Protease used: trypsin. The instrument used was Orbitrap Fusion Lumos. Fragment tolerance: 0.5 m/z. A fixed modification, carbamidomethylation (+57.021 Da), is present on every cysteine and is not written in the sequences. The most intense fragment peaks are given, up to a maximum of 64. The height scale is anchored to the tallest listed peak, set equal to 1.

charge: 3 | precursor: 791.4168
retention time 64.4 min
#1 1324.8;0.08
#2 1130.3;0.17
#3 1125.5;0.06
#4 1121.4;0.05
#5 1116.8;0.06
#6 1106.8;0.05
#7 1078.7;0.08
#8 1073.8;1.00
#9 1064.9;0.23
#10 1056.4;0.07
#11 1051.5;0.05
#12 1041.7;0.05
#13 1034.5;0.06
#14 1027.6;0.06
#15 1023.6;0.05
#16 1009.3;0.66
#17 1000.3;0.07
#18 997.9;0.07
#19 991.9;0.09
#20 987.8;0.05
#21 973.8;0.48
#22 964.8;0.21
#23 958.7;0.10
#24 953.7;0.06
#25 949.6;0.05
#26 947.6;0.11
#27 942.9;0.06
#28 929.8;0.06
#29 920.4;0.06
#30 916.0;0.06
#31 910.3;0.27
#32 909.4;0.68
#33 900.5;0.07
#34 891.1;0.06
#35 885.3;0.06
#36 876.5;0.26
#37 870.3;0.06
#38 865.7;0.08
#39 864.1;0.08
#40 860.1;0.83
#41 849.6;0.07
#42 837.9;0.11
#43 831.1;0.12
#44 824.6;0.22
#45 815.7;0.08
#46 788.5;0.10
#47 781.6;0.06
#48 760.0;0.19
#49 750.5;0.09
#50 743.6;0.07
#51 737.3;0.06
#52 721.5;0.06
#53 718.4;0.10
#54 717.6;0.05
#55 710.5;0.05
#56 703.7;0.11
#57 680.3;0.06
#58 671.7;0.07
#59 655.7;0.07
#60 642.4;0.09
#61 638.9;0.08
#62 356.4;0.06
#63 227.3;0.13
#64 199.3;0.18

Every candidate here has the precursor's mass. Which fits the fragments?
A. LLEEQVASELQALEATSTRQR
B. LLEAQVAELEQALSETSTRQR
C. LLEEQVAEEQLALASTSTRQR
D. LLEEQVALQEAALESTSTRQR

It is B, LLEAQVAELEQALSETSTRQR.

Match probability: 99%
Peaks accounted for:
- 638.9: y11(2+)
- 703.7: y12(2+)
- 760.0: y13(2+)
- 824.6: y14(2+)
- 860.1: y15(2+)
- 909.4: y16(2+)
- 973.8: y17(2+)
- 1009.3: y18(2+)
- 1073.8: y19(2+)
- 1130.3: y20(2+)
- 227.3: b2
- 356.4: b3
- 947.6: y8-NH3
- 900.5: y16-H2O(2+)
- 949.6: b9-H2O
- 1078.7: b10-H2O
- 199.3: a2
- 1064.9: y19-H2O(2+) or y19-NH3(2+)